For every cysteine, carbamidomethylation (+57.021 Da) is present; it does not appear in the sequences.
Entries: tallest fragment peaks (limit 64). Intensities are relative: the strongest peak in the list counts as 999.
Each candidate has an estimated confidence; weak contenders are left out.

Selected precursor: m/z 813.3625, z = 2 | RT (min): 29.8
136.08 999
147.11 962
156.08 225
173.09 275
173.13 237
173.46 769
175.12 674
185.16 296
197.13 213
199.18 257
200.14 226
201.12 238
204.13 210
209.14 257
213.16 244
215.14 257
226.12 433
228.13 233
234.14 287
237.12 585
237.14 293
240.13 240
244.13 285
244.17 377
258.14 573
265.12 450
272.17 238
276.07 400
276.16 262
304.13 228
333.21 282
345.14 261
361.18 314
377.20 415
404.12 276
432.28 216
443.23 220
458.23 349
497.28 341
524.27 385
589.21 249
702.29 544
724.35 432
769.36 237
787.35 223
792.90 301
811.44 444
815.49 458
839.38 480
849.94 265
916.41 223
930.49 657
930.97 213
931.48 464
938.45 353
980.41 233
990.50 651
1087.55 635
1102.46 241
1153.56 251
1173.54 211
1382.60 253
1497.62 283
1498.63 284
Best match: KDDDDVVDAEFTEK (99%)
Calculated monoisotopic mass: 1624.7104 Da; Precursor mass error: +0.0 ppm; Explained intensity: 27%; Cleavages seen: 10 of 13; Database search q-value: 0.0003
Peak annotations:
147.11  y1+
276.16  y2+
377.20  y3+
524.27  y4+
724.35  y6+
839.38  y7+
938.45  y8+
1382.60  y12+
1497.62  y13+
244.13  b2+
589.21  b5+
787.35  b7+
1102.46  b10+
258.14  y2-H2O+
226.12  b2-H2O+
1498.63  y13+ iso1

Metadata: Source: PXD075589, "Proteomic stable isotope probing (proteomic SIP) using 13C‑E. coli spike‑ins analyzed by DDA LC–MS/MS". The sample: organism: mouse gut microbiome with Escherichia coli spike-in; material: feces peptides spiked with E. coli peptides; treatment: 13C-labeled E. coli peptide spike-in; dose: 2 atom% 13C. Enzyme used for proteolysis: trypsin. Fragmentation was carried out by HCD, with Orbitrap Fusion as the instrument.